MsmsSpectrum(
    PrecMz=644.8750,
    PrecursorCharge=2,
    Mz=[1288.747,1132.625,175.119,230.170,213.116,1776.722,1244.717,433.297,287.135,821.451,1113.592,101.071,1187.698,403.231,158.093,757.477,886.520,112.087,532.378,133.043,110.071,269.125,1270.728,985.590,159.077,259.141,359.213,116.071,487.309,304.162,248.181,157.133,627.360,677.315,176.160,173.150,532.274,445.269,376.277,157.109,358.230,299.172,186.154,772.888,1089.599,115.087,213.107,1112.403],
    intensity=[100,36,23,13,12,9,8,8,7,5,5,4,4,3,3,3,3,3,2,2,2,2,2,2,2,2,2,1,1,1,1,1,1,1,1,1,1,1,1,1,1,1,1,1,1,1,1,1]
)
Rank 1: TGQIK[+229.1629]EVER (near certain, 99%)
Modified residues: a TMT 6/10/11-plex tag on K5
Chemical formula: C52[13C]4H98N15[15N]O18
Calculated monoisotopic mass: 1287.7350 Da
Error: +0.4 ppm
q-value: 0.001
Observed mass: 1287.735 Da
Fragment matches:
mz,ion
101.071,immonium Q
112.087,immonium R-NH3
157.109,y(1)-H2O
158.093,y(1)-NH3
159.077,b(2)
175.119,y(1)
230.170,tag ion
259.141,a(3)
269.125,b(3)-H2O
287.135,b(3)
304.162,y(2)
403.231,y(3)
445.269,y(5)(2+)
532.274,y(4)
757.477,b(5)
886.520,b(6)
985.590,b(7)
1187.698,y(8)
1288.747,precursor

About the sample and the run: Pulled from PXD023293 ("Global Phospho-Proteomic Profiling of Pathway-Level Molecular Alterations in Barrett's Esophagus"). Source organism: Homo sapiens. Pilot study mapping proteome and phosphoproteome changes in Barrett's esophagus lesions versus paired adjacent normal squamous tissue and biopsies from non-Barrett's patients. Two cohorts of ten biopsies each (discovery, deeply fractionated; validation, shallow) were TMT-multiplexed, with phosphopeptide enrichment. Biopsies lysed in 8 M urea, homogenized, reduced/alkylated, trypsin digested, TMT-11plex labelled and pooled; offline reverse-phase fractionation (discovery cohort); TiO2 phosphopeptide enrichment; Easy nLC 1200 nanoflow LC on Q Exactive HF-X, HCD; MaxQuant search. Digestion enzyme: trypsin. Data acquired on Q Exactive HF-X. Multiply charged fragments may be listed at their singly charged m/z, since the data were charge-deconvoluted.